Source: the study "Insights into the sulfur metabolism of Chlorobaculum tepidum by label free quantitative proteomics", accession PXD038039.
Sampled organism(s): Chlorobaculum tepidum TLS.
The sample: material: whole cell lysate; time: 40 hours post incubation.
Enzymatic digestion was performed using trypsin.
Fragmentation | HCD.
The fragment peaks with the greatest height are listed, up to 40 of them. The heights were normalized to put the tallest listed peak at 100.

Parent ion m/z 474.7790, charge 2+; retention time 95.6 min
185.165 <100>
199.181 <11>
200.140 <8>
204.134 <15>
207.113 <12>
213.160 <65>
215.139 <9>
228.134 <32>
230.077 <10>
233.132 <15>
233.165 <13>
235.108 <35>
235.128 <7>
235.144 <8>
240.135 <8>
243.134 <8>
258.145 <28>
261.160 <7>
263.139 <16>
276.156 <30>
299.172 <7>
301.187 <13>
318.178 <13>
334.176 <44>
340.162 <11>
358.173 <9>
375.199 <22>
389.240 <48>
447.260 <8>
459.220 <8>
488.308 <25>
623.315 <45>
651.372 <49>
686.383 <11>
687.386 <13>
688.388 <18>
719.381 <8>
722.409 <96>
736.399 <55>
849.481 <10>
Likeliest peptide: VLLFTGNGK
Probability correct: 0.99
Mods: none
Monoisotopic mass: 947.5440 Da
Precursor error: -0.6 ppm
Matched intensity: 36%
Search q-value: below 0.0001
Protein match: corrinoid adenosyltransferase (btuR, Q8KDV3)
Location: 6-14
Neutral mass: 947.543 Da
Order taken from the database: F4-T5, G8-K9
Peak annotations: 204.134 y2 | 318.178 y3 | 375.199 y4 | 623.315 y6 | 736.399 y7 | 849.481 y8 | 213.160 b2 | 358.173 y4-17 | 459.220 y5-17 | 185.165 a2
Probably co-isolated: GGIAYVLEK/2 at m/z 475.27, with 228.134 b3 | 276.156 y2 | 299.172 b4 | 389.240 y3 | 488.308 y4 | 651.372 y5 | 722.409 y6